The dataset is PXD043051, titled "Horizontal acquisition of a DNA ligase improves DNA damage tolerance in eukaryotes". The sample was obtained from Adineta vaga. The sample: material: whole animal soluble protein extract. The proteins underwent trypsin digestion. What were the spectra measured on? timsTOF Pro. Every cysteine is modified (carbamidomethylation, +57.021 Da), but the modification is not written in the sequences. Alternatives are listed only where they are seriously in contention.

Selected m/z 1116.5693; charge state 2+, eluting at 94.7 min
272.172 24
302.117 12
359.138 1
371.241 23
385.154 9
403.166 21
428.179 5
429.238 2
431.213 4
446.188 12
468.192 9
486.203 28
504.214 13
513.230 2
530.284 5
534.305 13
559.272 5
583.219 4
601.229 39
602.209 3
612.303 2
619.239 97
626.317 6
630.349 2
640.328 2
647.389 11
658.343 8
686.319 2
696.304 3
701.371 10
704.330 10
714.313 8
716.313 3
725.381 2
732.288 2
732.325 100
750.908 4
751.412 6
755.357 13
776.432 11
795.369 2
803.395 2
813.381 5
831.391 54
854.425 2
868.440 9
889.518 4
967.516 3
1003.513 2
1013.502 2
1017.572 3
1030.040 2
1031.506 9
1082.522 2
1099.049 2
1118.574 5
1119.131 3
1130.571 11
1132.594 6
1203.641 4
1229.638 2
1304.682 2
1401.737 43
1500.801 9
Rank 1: MQQTDNIPTADQIELYVPR - strong
Chemical formula: C96H154N26O33S; Theoretical neutral mass: 2231.0892 Da; Observed mass: 2231.124 Da; Residues whose order the peaks leave open: M1-I7, P18-R19
Annotated peaks:
272.172 → y2
371.241 → y3
513.230 → internal PTADQ
534.305 → y4
626.317 → internal PTADQI
647.389 → y5
701.371 → y12(2+)
776.432 → y6
889.518 → y7
1017.572 → y8
1132.594 → y9
1203.641 → y10
1304.682 → y11
1401.737 → y12